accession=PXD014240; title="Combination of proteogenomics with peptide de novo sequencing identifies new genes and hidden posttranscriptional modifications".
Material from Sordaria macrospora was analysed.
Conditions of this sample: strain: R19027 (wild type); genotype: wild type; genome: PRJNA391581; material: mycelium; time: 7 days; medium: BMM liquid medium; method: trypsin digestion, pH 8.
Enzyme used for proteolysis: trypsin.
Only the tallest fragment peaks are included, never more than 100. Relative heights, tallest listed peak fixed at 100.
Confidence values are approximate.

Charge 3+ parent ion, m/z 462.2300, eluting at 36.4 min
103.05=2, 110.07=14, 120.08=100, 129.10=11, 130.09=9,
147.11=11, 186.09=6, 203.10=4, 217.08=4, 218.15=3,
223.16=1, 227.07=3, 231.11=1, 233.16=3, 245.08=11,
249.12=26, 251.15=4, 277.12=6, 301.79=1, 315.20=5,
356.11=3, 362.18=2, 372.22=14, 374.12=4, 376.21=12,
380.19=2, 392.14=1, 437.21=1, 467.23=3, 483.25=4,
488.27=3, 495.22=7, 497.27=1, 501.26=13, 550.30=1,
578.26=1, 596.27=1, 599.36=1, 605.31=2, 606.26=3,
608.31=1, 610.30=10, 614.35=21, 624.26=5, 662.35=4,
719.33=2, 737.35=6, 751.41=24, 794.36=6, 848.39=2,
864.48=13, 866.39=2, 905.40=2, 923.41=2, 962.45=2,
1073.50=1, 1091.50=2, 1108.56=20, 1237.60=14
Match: FEDELHIEGPAK
Confidence in the match: firm, 99%
Molecular formula: C62H93N15O21
Precursor error: +0.8 ppm
Share of listed intensity explained: 82%
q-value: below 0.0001
From protein: Methyltransferase (SMACR_07006, A0A8S8ZRQ7)
Residues: 171-182
Ions assigned: imm H = 110.07; imm F = 120.08; y1-18 = 129.10; y1-17 = 130.09; y1 = 147.11; int ED-28 = 217.08; y2 = 218.15; int LH-28 = 223.16; int ED-18 = 227.07; int ED = 245.08; a2 = 249.12; int LH = 251.15; b2 = 277.12; y3 = 315.20; int EDE-18 = 356.11; int ELH-18 = 362.18; y4 = 372.22; int EDE = 374.12; y7^2 = 376.21; int ELH = 380.19; b3 = 392.14; int HIEG = 437.21; y5-18 = 483.25; y9-18^2 = 488.27; int DELH = 495.22; y9^2 = 497.27; y5 = 501.26; y11-18^2 = 610.30; y6 = 614.35; y7 = 751.41; y10 = 1108.56; y11 = 1237.60